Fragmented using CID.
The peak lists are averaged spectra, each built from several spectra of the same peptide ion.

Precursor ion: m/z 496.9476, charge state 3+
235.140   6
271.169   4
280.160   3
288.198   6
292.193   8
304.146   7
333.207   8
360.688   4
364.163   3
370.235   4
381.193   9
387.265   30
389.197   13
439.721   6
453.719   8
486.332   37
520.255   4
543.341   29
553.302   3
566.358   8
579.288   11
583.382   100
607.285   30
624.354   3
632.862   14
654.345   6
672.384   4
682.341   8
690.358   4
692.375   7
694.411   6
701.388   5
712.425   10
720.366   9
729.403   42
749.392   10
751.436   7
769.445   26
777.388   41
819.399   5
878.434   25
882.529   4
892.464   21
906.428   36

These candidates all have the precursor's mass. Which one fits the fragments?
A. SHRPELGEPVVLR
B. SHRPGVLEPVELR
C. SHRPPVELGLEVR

Choice A (SHRPELGEPVVLR). The b and y ion matches total 19 for A, 4 for B and 3 for C.

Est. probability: 0.99
Assignments: 583.382 y5+, 777.388 b7+, 486.332 y4+, 906.428 b8+, 387.265 y3+, 607.285 b5+, 769.445 y7+, 878.434 a8+, 632.862 y11++, 389.197 b7++, 579.288 a5+, 749.392 a7+, 712.425 y6+, 381.193 b3+, 720.366 b6+, 453.719 b8++, 292.193 y5++, 566.358 y5-NH3+, 692.375 a6+, 304.146 b5++, 751.436 y7-H2O+, 288.198 y2+, 694.411 y6-H2O+, 701.388 y12++, 882.529 y8+, 360.688 b6++, 271.169 y2-NH3+, 520.255 internal HRPE, 370.235 y3-NH3+, 624.354 y11-NH3++, 364.163 b3-NH3+